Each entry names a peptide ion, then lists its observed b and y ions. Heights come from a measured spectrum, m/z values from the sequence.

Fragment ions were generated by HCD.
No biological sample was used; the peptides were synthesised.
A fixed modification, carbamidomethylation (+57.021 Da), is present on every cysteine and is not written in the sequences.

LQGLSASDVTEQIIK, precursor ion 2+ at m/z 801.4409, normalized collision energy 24
- 147.113 | 10 y1
- 242.150 | 79 b2
- 260.197 | 12 y2
- 299.171 | 55 b3
- 373.281 | 7 y3
- 412.255 | 29 b4
- 499.287 | 9 b5
- 501.340 | 9 y4
- 570.325 | 10 b6
- 595.817 | 2 y11^2
- 630.382 | 5 y5
- 657.357 | 3 b7
- 680.870 | 7 y13^2
- 731.430 | 20 y6
- 744.899 | 17 y14^2
- 772.384 | 5 b8
- 830.498 | 13 y7
- 871.452 | 5 b9
- 945.525 | 19 y8
- 972.500 | 1 b10
- 1032.557 | 57 y9
- 1101.542 | 4 b11
- 1103.594 | 39 y10
- 1190.626 | 100 y11
- 1229.601 | 4 b12
- 1303.710 | 11 y12
- 1342.685 | 6 b13
- 1360.732 | 95 y13
- 1455.769 | 3 b14

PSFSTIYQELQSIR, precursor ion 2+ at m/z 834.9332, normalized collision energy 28
- 175.119 | 14 y1
- 185.092 | 15 b2
- 332.160 | 7 b3
- 375.235 | 15 y3
- 419.193 | 16 b4
- 503.294 | 7 y4
- 520.240 | 5 b5
- 616.378 | 12 y5
- 745.420 | 20 y6
- 873.479 | 26 y7
- 1036.542 | 100 y8
- 1149.626 | 36 y9
- 1250.674 | 33 y10
- 1337.706 | 25 y11
- 1484.774 | 20 y12
- 1571.806 | 5 y13

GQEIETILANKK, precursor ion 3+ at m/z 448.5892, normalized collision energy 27
- 147.113 | 7 y1
- 186.087 | 53 b2
- 230.648 | 4 y4^2
- 275.208 | 7 y2
- 287.190 | 16 y5^2
- 315.130 | 9 b3
- 343.732 | 4 y6^2
- 389.251 | 15 y3
- 394.255 | 14 y7^2
- 428.214 | 2 b4
- 458.777 | 32 y8^2
- 460.288 | 61 y4
- 515.319 | 35 y9^2
- 557.257 | 1 b5
- 573.372 | 100 y5
- 579.840 | 68 y10^2
- 658.304 | 6 b6
- 686.456 | 23 y6
- 787.504 | 35 y7
- 916.546 | 33 y8

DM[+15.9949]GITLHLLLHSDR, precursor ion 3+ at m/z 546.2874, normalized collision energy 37
- 175.119 | 48 y1
- 257.622 | 12 y4^2
- 263.070 | 30 b2
- 290.146 | 8 y2
- 314.164 | 8 y5^2
- 320.091 | 22 b3
- 377.178 | 32 y3
- 427.248 | 8 y7^2
- 495.778 | 50 y8^2
- 514.237 | 65 y4
- 552.320 | 10 y9^2
- 602.844 | 26 y10^2
- 627.321 | 71 y5
- 647.307 | 3 b6
- 659.385 | 13 y11^2
- 687.896 | 23 y12^2
- 740.405 | 100 y6
- 853.489 | 84 y7
- 990.548 | 48 y8
- 1103.632 | 7 y9
- 1204.680 | 4 y10

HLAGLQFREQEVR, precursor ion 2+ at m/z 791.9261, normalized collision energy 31
- 175.119 | 45 y1
- 251.150 | 47 b2
- 274.187 | 100 y2
- 322.187 | 8 b3
- 379.209 | 4 b4
- 492.293 | 6 b5
- 531.289 | 19 y4
- 620.352 | 4 b6
- 631.336 | 5 y10^2
- 655.336 | 7 b11^2
- 660.331 | 8 y5
- 666.855 | 13 y11^2
- 704.870 | 6 b12^2
- 723.397 | 9 y12^2
- 767.420 | 3 b7
- 923.521 | 4 b8
- 1052.564 | 12 b9
- 1091.559 | 2 y8
- 1180.622 | 4 b10
- 1309.665 | 57 b11
- 1332.702 | 6 y11
- 1408.733 | 20 b12

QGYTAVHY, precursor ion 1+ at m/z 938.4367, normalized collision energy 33
- 186.087 | 3 b2
- 319.140 | 100 y2
- 349.151 | 9 b3
- 418.208 | 12 y3
- 450.198 | 3 b4
- 489.246 | 8 y4
- 521.235 | 11 b5
- 590.293 | 7 y5
- 620.304 | 4 b6
- 757.363 | 26 b7

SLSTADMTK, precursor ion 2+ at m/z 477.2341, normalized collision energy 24
- 147.113 | 3 y1
- 201.123 | 30 b2
- 248.160 | 2 y2
- 288.155 | 3 b3
- 377.176 | 2 y7^2
- 379.201 | 3 y3
- 494.228 | 3 y4
- 565.265 | 8 y5
- 666.313 | 12 y6
- 753.345 | 100 y7

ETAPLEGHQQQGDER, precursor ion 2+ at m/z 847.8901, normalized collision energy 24
- 304.162 | 38 y2
- 697.326 | 100 y12^2
- 732.845 | 31 y13^2
- 860.386 | 15 y7
- 1054.466 | 23 y9
- 1183.509 | 15 y10
- 1391.619 | 23 b13

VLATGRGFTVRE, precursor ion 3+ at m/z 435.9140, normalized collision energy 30
- 148.060 | 4 y1
- 213.160 | 7 b2
- 304.162 | 1 y2
- 461.249 | 2 y8^2
- 511.773 | 11 y9^2
- 547.291 | 100 y10^2
- 603.833 | 39 y11^2
- 708.367 | 3 y6

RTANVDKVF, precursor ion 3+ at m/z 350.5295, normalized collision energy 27
- 166.086 | 31 y1
- 222.122 | 1 b4^2
- 258.156 | 23 b2
- 265.155 | 5 y2
- 329.193 | 64 b3
- 393.250 | 12 y3
- 442.751 | 3 b8^2
- 443.236 | 100 b4
- 508.277 | 30 y4
- 542.305 | 4 b5
- 607.345 | 5 y5
- 657.331 | 7 b6
- 785.426 | 2 b7